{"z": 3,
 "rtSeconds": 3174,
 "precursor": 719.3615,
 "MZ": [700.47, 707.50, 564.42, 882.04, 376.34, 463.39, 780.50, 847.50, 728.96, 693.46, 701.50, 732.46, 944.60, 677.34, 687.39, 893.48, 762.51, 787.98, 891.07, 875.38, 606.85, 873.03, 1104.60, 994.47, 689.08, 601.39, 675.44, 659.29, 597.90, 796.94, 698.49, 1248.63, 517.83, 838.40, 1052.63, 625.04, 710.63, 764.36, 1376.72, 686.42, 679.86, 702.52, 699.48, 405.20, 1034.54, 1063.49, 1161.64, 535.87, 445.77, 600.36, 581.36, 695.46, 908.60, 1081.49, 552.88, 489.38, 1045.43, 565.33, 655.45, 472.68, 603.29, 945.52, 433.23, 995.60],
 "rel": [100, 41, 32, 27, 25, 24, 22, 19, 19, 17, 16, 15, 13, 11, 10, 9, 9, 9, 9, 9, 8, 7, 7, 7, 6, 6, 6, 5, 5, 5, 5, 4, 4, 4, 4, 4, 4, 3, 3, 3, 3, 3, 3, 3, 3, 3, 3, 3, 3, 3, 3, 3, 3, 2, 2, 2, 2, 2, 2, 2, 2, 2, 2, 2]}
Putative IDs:
* (tmt)-GQADVPFC(cam)GSQSETSK(tmt) (confidence 99%)
Modifications: a TMT 6/10/11-plex tag on the N-terminus, carbamidomethylation on C8 and a TMT 6/10/11-plex tag on K16
Theoretical neutral mass: 2155.0621 Da
Explained intensity: 72%
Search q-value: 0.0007
Protein: Cullin-9 (CUL9, Q8IWT3)
What each peak is:
ion	m/z
y1	376.34
y2	463.39
y8-H2O²⁺	517.83
b8²⁺	552.88
y3	564.42
y3 isotope	565.33
b9²⁺	581.36
b4	601.39
y9²⁺	606.85
b10²⁺	625.04
y4-H2O	675.44
b11²⁺	689.08
y4	693.46
b5	700.47
b5 isotope	701.50
y11²⁺	728.96
b12²⁺	732.46
y5-H2O	762.51
y5	780.50
b13-H2O²⁺	787.98
b13²⁺	796.94
b14-H2O²⁺	838.40
b14²⁺	847.50
b15-H2O²⁺	882.04
b15²⁺	891.07
y6	908.60
b7	944.60
b7 isotope	945.52
y8	1052.63
b8	1104.60
b9	1161.64
b10	1248.63
b11	1376.72

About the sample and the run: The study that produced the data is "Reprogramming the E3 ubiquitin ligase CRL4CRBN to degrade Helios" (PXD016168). Species sampled: Homo sapiens. The sample: run type: fraction series; strain: Jurkat; material: cells; health: T-cell acute lymphoblastic leukemia cell line; time: 4 hours; tmt channels: vehicle (DMSO) x3, ALV1 1 µM, ALV2 1 µM; fraction: 17. The proteins had been digested by trypsin. Tandem mass spectra were obtained on Orbitrap Fusion Lumos by means of CID fragmentation. Low-resolution MS/MS; allow 0.5 m/z on fragment masses.